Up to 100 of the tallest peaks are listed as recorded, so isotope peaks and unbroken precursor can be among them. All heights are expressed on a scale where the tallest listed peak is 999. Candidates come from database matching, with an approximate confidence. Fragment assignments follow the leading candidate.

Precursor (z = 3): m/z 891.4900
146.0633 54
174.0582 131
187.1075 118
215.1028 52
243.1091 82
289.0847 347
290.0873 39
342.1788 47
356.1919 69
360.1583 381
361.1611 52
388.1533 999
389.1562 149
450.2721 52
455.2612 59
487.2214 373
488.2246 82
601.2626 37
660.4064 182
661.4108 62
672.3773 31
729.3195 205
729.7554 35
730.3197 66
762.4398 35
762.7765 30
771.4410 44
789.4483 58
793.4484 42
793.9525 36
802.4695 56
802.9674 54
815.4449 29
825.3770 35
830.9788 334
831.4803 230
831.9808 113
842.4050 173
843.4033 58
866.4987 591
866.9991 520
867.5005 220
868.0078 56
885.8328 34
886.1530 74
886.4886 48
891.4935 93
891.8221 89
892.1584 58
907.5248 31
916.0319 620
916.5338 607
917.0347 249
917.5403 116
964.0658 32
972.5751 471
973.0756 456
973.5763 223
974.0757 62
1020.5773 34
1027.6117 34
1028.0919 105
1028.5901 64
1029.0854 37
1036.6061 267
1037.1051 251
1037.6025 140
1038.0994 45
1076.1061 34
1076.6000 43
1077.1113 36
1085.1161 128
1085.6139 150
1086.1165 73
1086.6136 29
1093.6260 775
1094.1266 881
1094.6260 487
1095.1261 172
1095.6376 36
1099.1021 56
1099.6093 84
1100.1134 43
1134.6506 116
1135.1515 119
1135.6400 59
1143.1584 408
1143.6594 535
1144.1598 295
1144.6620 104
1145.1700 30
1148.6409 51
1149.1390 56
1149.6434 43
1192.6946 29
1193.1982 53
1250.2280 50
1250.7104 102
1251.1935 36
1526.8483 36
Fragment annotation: 450.2721 (y4) | 660.4064 (y6) | 789.4483 (y7) | 802.4695 (y14 2+) | 830.9788 (y15 2+) | 866.4987 (y16 2+) | 916.0319 (y17 2+) | 972.5751 (y18 2+) | 1036.6061 (y19 2+) | 1093.6260 (y20 2+) | 1143.1584 (y21 2+) | 762.4398 (y21 3+) | 1192.6946 (y22 2+) | 174.0582 (b1) | 289.0847 (b2) | 388.1533 (b3) | 487.2214 (b4) | 601.2626 (b5) | 729.3195 (b6) | 842.4050 (b7) | 771.4410 (y7-H2O) | 907.5248 (y17-NH3 2+) | 964.0658 (y18-NH3 2+) | 1028.0919 (y19-NH3 2+) | 1085.1161 (y20-NH3 2+) | 1134.6506 (y21-NH3 2+) | 825.3770 (b7-NH3) | 146.0633 (a1) | 360.1583 (a3) | 891.4935 (precursor 3+) | 187.1075 (int(DV-CO)) | 215.1028 (int(DV)) | 243.1091 (int(NQ)) | 342.1788 (int(VNQ)) | 356.1919 (int(NQL)) | 455.2612 (int(VNQL)) | 290.0873 (b2 isotope) | 361.1611 (a3 isotope) | 389.1562 (b3 isotope) | 488.2246 (b4 isotope) | 661.4108 (y6 isotope) | 730.3197 (b6 isotope) | 762.7765 (y21 3+ isotope) | 802.9674 (y14 2+ isotope) | 831.4803 (y15 2+ isotope) | 831.9808 (y15 2+ 2nd isotope) | 843.4033 (b7 isotope) | 866.9991 (y16 2+ isotope) | 867.5005 (y16 2+ 2nd isotope) | 868.0078 (y16 2+ 3rd isotope) | 891.8221 (precursor 3+ isotope) | 892.1584 (precursor 3+ 2nd isotope) | 916.5338 (y17 2+ isotope) | 917.0347 (y17 2+ 2nd isotope) | 917.5403 (y17 2+ 3rd isotope) | 973.0756 (y18 2+ isotope) | 973.5763 (y18 2+ 2nd isotope) | 974.0757 (y18 2+ 3rd isotope) | 1028.5901 (y19-NH3 2+ isotope) | 1029.0854 (y19-NH3 2+ 2nd isotope) | 1037.1051 (y19 2+ isotope) | 1037.6025 (y19 2+ 2nd isotope) | 1038.0994 (y19 2+ 3rd isotope) | 1085.6139 (y20-NH3 2+ isotope) | 1086.1165 (y20-NH3 2+ 2nd isotope) | 1086.6136 (y20-NH3 2+ 3rd isotope) | 1094.1266 (y20 2+ isotope) | 1094.6260 (y20 2+ 2nd isotope) | 1095.1261 (y20 2+ 3rd isotope) | 1135.1515 (y21-NH3 2+ isotope) | 1143.6594 (y21 2+ isotope) | 1144.1598 (y21 2+ 2nd isotope) | 1144.6620 (y21 2+ 3rd isotope) | 1193.1982 (y22 2+ isotope)
ID: [Acetyl]-MDVVNQLVAGGQFRVVKEPLGFVK
Certainty: confident, 99%
PTMs: acetylation on the N-terminus; Backbone bonds with an ion: 13 of 23; Protein: Synaptophysin (SYP, P08247); Position in protein: 7-30; Protein's organism: Homo sapiens; Measured neutral mass: 2671.448 Da; Order not shown by the fragments: G11-K17, P19-L20, G21-K24

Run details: Biological source: Homo sapiens. The spectra were recorded with HCD fragmentation.